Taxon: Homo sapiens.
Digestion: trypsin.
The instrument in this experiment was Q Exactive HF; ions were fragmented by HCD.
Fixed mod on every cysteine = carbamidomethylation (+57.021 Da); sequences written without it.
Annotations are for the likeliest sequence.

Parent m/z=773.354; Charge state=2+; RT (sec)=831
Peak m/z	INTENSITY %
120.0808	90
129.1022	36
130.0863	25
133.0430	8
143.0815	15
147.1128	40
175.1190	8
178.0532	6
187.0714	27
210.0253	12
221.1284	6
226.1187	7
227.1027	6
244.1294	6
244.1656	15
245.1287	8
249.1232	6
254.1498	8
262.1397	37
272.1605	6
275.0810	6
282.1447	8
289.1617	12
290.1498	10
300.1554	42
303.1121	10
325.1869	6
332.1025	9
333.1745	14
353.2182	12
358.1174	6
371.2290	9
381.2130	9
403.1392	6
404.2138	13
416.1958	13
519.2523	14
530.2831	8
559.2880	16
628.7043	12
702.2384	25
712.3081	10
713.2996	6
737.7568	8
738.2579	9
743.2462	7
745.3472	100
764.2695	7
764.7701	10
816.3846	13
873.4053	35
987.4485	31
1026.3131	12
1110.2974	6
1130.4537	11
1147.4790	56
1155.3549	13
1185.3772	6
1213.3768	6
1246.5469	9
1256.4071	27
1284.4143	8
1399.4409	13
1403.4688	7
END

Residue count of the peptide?
Length: 14 residues.

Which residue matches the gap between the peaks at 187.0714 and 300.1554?
For a gap of 113.0840, the match is leucine or isoleucine (L/I), with residue mass 113.0841.

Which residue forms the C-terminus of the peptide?
R (arginine).

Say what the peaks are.
175.1190 [y(1)], 289.1617 [y(2)], 519.2523 [y(4)], 745.3472 [y(6)], 816.3846 [y(7)], 873.4053 [y(8)], 987.4485 [y(9)], 1147.4790 [y(10)], 1246.5469 [y(11)], 187.0714 [b(2)], 300.1554 [b(3)], 1130.4537 [y(10)-17], 282.1447 [b(3)-18], 381.2130 [b(4)-18], 712.3081 [b(7)-18], 272.1605 [a(3)], 226.1187 [internal GAP], 332.1025 [internal CNG], 403.1392 [internal CNGA], 133.0430 [immonium C(cam)]

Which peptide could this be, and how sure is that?
1. EGLVCNGAPETENR | 99%

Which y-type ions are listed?
y1, y2, y4, y6, y7, y8, y9, y10 and y11.

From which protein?
Phosphatidylinositol-3,5-bisphosphate 3-phosphatase MTMR3 (MTMR3, Q13615), residues 924 to 937.